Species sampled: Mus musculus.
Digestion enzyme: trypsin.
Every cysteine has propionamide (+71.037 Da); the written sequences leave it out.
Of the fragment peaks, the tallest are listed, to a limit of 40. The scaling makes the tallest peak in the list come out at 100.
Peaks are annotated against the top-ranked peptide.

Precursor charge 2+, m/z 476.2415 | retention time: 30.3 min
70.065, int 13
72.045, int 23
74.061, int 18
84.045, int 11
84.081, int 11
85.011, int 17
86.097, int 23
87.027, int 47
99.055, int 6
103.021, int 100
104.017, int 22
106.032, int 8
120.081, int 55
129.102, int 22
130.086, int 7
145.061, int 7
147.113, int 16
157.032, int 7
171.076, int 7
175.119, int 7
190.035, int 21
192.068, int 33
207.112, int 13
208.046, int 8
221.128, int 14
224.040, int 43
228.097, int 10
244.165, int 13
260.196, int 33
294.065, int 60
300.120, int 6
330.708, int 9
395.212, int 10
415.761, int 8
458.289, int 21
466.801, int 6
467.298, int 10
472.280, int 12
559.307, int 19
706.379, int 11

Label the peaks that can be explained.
{"120.081": "imm. F", "260.196": "y2", "86.097": "imm. L/I", "129.102": "y1-H2O", "559.307": "y5", "74.061": "imm. T", "147.113": "y1", "70.065": "imm. P", "472.280": "y4", "84.081": "imm. K-NH3", "706.379": "y6", "228.097": "b3-H2O", "395.212": "y7-H2O^2", "130.086": "y1-NH3", "145.061": "b2", "300.120": "internal-SPD"}

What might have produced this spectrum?
1. GSTFSPDLK - high

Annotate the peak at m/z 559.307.
The ion y5 gives the peak at m/z 559.307; it corresponds to the last 5 residues (SPDLK), charge 1+.